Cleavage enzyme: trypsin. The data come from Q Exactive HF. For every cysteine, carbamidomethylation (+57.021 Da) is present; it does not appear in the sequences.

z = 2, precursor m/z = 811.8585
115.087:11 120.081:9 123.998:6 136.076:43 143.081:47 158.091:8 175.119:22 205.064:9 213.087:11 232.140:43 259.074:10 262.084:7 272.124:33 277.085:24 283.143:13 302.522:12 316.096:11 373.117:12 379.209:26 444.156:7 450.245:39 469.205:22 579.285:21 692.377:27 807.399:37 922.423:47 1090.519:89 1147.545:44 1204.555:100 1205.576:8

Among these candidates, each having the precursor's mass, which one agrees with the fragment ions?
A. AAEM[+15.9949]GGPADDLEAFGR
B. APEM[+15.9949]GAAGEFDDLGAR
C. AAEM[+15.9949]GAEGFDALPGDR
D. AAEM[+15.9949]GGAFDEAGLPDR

Pick A, AAEM[+15.9949]GGPADDLEAFGR. Per candidate, the matched b and y ions number 13 for A, 2 for B, 5 for C and 6 for D.

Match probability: 99%
Explained peaks:
1204.555,y12
1090.519,y10
143.081,b2
922.423,y8
1147.545,y11
232.140,y2
450.245,y4
807.399,y7
272.124,b3
692.377,y6
379.209,y3
277.085,int. EM[+15.9949]
469.205,b6-64
175.119,y1
579.285,y5
115.087,a2
259.074,int. EM[+15.9949]-18
120.081,immonium F
205.064,int. M[+15.9949]G
158.091,y1-17
262.084,int. M[+15.9949]GG